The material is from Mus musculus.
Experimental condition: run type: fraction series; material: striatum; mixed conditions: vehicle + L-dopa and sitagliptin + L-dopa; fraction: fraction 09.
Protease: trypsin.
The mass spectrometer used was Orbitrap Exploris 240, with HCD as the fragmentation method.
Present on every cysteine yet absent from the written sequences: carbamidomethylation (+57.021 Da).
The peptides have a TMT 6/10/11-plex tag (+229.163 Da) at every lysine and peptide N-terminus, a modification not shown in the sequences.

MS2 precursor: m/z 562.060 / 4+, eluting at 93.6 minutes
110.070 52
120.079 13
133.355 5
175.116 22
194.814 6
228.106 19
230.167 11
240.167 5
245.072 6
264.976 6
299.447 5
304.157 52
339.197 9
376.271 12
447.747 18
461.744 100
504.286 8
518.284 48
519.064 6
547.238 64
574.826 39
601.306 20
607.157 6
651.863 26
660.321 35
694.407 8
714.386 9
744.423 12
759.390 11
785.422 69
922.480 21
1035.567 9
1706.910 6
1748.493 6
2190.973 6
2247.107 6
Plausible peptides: {"GNAELAHILPGLAVLGADER": "confident, 99%"}
Molecular formula: C96[13C]4H166N27[15N]O30
Monoisotopic mass: 2244.2429 Da
Ion assignments: 110.070 [imm H], 175.116 [y1], 230.167 [cleaved tag], 245.072 [internal-DE], 304.157 [y2], 339.197 [internal-PGLA], 461.744 [b7^2], 518.284 [b8^2], 547.238 [y5], 574.826 [b9^2], 601.306 [b4], 651.863 [b11^2], 660.321 [y6], 714.386 [b5], 759.390 [y7], 785.422 [b6], 922.480 [b7], 1035.567 [b8]